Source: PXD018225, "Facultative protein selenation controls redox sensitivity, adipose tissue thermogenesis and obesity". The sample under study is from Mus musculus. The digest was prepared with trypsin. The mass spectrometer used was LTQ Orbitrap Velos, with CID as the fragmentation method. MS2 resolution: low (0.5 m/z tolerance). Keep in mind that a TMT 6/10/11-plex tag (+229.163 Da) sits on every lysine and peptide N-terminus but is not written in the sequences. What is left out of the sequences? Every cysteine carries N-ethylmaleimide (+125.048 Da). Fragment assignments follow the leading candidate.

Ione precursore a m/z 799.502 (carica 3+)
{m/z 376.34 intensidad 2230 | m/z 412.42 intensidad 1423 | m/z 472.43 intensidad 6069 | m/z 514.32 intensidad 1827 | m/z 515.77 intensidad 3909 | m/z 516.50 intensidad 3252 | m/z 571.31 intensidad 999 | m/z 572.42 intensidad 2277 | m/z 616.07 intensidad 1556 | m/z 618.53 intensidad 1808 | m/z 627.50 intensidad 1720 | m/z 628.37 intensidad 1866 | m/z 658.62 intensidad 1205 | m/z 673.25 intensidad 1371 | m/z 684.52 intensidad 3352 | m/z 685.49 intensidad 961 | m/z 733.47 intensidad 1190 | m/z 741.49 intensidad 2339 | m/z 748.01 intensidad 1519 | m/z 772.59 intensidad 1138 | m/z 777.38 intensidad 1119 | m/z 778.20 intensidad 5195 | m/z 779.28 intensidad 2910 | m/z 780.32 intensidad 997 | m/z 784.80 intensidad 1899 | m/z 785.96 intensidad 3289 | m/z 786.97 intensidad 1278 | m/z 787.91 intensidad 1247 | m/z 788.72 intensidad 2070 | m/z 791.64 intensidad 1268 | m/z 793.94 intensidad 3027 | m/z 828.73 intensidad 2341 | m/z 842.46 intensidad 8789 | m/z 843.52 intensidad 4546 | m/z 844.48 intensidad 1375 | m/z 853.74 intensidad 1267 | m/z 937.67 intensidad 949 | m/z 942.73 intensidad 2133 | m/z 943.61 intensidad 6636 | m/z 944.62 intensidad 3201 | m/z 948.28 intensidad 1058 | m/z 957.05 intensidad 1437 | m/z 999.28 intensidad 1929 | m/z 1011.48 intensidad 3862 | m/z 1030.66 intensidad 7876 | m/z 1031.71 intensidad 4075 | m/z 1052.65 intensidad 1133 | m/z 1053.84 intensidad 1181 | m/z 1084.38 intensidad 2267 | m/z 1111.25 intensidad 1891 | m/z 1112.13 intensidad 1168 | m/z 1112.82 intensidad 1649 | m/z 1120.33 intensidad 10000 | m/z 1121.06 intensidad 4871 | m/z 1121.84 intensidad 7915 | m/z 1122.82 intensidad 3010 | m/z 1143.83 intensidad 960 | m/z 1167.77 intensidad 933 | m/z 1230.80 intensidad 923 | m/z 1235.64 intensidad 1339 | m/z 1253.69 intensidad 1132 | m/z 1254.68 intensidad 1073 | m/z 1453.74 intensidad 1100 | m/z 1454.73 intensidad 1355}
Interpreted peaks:
y1	376.34
y4++	472.43
b3	514.32
y5++	515.77
b4	571.31
y6++	572.42
y7++	616.07
b11-H2O++	618.53
b11++	627.50
b5	628.37
y8++	673.25
y2	733.47
b6	741.49
y10++	778.20
y11++	828.73
b7	842.46
b7 iso1	843.52
y4	943.61
y4 iso1	944.62
y15++	999.28
b16++	1011.48
y5	1030.66
y5 iso1	1031.71
b9	1052.65
y6	1143.83
y7	1230.80
b11-H2O	1235.64
b11	1253.69
b11 iso1	1254.68
b13	1453.74
Leading candidate: GLNGGITPLNSISPLKK 0.99
Mods: only the fixed ones | Elemental formula: C100[13C]12H193N24[15N]3O29 | Calculated mass: 2395.4771 Da | Explained intensity: 53% | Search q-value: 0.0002 | Protein: Cytoplasmic polyadenylation element-binding protein 4 (Cpeb4, Q7TN98) | Position in protein: 320-336 | Organism: Mus musculus | Precursor neutral mass: 2395.484 Da | Residues the ladder does not order: G1-L2, P8-L9, P14-L15